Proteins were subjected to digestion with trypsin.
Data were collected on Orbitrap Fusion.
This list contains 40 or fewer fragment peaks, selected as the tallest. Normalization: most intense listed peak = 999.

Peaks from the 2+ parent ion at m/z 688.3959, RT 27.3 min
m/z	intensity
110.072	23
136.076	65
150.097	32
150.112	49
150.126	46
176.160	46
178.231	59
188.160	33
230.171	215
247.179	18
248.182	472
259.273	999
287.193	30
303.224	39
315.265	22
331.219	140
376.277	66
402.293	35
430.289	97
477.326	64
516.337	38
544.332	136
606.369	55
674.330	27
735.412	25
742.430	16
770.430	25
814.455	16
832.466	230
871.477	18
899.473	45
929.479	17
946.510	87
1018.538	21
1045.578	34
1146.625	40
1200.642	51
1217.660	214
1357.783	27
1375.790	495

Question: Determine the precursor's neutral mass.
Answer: 1374.777 Da. Working: subtract the proton mass 1.00728 from the m/z, then multiply by 2.

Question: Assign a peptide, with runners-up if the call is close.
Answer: [TMT6plex]-TVNPEETK[TMT6plex]
Match probability: 99%

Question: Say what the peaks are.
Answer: 1375.790 precursor+, 832.466 y5+, 230.171 whole tag, 331.219 b1+, 544.332 b3+, 430.289 b2+, 946.510 y6+, 376.277 y1+, 477.326 y2+, 606.369 y3+, 899.473 b6+, 303.224 a1+, 516.337 a3+, 402.293 a2+, 1045.578 y7+, 735.412 y4+, 770.430 b5+, 871.477 a6+, 929.479 y6-NH3+, 814.455 y5-H2O+, 742.430 a5+

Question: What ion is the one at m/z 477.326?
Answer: The m/z 477.326 peak is y2+, meaning the last 2 residues (TK), charge 1+.

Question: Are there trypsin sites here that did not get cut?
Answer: Zero missed sites.

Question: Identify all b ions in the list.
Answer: b1, b2, b3, b5 and b6.